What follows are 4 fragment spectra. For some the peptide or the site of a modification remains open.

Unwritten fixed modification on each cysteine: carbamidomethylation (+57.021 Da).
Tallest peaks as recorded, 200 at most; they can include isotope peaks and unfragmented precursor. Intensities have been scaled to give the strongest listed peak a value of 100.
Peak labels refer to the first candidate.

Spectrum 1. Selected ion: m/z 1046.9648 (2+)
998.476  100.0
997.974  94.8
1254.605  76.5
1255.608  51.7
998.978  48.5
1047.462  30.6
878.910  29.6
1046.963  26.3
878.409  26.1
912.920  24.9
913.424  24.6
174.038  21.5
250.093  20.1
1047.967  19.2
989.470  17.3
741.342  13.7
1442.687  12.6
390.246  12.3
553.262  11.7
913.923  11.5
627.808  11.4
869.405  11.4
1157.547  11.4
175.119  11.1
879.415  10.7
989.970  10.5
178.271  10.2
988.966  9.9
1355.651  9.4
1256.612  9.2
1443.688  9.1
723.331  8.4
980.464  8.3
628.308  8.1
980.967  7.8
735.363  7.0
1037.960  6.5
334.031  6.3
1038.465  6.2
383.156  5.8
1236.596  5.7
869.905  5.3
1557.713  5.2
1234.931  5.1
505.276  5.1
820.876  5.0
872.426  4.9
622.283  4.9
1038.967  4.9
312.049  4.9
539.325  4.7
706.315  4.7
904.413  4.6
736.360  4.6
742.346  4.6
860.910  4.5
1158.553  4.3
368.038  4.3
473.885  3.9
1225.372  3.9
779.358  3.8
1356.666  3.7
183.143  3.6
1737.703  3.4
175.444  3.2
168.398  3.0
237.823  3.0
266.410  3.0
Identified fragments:
y1 +R	175.119
y3 +SK	390.246
y4 +D	505.276
y6 +TE	735.363
y7 +H	872.426
y10 +PST	1157.547
y11 +P	1254.605
y11 2+	627.808
y12 +T	1355.651
y13 +S	1442.687
y14 +D	1557.713
y14 2+	779.358
y16 2+ +PT	878.409
y11-H2O	1236.596
y15-H2O 2+	820.876
y16-H2O 2+	869.405
y17-H3PO4 2+	912.920
b6-H3PO4	553.262
b8-H3PO4	741.342
precursor-H3PO4 2+	997.974
precursor-H2O 2+	1037.960
precursor 2+	1046.963
y11 2+ iso1	628.308
y6 iso1	736.360
b8-H3PO4 iso1	742.346
y16-H2O 2+ iso1	869.905
y16 2+ iso1	878.910
y16 2+ iso2	879.415
y17-H3PO4 2+ iso1	913.424
y17-H3PO4 2+ iso2	913.923
precursor-H3PO4 2+ iso1	998.476
precursor-H3PO4 2+ iso2	998.978
precursor-H2O 2+ iso1	1038.465
precursor-H2O 2+ iso2	1038.967
precursor 2+ iso1	1047.462
precursor 2+ iso2	1047.967
y10 iso1	1158.553
y11 iso1	1255.608
y11 iso2	1256.612
y12 iso1	1356.666
y13 iso1	1443.688
Leading candidate: AVS[Phospho]PTDSTPPSTHTEDSKR, 0.60; else AVSPT[Phospho]DSTPPSTHTEDSKR, 0.35
The fragments leave the site open.
Neutral mass: 2091.915 Da

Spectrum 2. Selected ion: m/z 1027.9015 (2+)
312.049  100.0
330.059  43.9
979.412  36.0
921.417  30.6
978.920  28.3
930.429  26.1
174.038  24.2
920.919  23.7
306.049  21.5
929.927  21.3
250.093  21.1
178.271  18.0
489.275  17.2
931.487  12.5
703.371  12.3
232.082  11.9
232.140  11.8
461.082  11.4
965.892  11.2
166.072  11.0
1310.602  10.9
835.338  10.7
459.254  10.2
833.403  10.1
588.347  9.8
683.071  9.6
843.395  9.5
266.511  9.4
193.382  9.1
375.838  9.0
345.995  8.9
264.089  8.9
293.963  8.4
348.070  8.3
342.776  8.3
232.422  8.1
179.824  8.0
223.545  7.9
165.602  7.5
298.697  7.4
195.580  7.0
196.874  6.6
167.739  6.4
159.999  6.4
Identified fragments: none
Leading candidate: none found
Neutral mass: 2053.788 Da

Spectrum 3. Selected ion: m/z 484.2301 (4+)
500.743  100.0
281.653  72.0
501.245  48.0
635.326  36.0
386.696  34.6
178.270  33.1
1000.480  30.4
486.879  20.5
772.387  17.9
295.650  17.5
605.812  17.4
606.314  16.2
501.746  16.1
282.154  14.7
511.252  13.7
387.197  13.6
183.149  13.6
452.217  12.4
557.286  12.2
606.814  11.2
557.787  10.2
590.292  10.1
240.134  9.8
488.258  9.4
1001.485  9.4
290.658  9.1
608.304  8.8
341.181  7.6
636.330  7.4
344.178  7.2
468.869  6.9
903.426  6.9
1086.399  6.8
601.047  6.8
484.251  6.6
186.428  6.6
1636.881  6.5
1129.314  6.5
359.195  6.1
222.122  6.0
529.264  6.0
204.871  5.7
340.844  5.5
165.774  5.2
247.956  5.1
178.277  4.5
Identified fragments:
y4	488.258
y5 +F	635.326
y6 +H	772.387
y6 2+	386.696
y7 +M	903.426
y7 2+	452.217
y8 +P	1000.480
y8 2+	500.743
y9 2+ +L	557.286
y10 2+ +P	605.812
b3 +EKT	359.195
b2-H2O	240.134
b3-H2O	341.181
b5-H3PO4	529.264
y6 2+ iso1	387.197
y8 2+ iso1	501.245
y8 2+ iso2	501.746
y9 2+ iso1	557.787
y10 2+ iso1	606.314
y10 2+ iso2	606.814
y5 iso1	636.330
y8 iso1	1001.485
Leading candidate: EKTST[Phospho]PPLPMHFNAQR, 0.60; else EKTS[Phospho]TPPLPMHFNAQR, 0.35
The fragments leave the site open.
Neutral mass: 1932.891 Da

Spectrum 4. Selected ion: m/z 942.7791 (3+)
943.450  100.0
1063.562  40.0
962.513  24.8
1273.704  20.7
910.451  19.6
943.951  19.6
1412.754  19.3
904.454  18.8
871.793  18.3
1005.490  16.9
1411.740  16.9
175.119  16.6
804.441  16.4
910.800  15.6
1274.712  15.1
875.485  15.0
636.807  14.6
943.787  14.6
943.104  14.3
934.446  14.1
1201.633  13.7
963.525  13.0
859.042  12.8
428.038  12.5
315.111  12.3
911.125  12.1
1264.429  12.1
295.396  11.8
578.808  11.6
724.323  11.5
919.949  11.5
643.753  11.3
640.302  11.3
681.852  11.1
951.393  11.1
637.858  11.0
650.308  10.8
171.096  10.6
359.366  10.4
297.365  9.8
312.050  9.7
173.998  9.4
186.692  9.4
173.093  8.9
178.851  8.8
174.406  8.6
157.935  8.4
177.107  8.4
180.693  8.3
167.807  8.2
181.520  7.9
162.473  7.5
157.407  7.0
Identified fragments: none
Leading candidate: no peptide assigned
Neutral mass: 2825.315 Da

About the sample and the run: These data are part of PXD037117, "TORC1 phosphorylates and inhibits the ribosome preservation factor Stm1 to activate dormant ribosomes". Species listed for the study: Saccharomyces cerevisiae and Homo sapiens. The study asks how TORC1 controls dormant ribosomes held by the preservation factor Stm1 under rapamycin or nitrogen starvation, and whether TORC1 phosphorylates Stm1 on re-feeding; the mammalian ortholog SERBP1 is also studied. These spectra were measured on Orbitrap Fusion Lumos.